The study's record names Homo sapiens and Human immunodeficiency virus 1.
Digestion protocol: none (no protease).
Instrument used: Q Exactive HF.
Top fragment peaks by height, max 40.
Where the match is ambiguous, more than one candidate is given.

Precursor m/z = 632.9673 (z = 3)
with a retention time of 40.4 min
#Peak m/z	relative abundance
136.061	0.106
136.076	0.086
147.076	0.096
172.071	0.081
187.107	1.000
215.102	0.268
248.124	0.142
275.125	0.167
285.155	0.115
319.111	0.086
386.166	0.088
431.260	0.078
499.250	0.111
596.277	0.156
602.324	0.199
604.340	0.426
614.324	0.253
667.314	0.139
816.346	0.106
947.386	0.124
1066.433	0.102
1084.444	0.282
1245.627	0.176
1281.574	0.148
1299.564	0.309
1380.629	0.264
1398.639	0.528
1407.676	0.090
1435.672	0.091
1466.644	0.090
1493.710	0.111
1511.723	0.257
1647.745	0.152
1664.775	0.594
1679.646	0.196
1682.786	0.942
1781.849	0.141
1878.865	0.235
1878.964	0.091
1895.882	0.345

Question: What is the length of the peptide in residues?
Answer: The peptide has 17 residues.

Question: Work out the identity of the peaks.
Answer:
mz,ion
147.076,y1
172.071,int. GN
187.107,a2
215.102,b2
248.124,y2
285.155,int. GNL
386.166,b4
499.250,b5
816.346,y7
947.386,y8
1066.433,y9-H2O
1084.444,y9
1299.564,y11
1380.629,y12-H2O
1398.639,y12
1407.676,b13-H2O
1493.710,y13-H2O
1511.723,y13
1664.775,y15-H2O
1682.786,y15
1781.849,y16

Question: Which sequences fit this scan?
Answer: DVGNLVSKHMNETSHTQ (99%)

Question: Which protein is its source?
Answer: BDNF/NT-3 growth factors receptor (NTRK2, Q16620, Homo sapiens), residues 231 to 247.

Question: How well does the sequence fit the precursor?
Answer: Referenced to the computed m/z of 632.9671, the error is +0.3 ppm.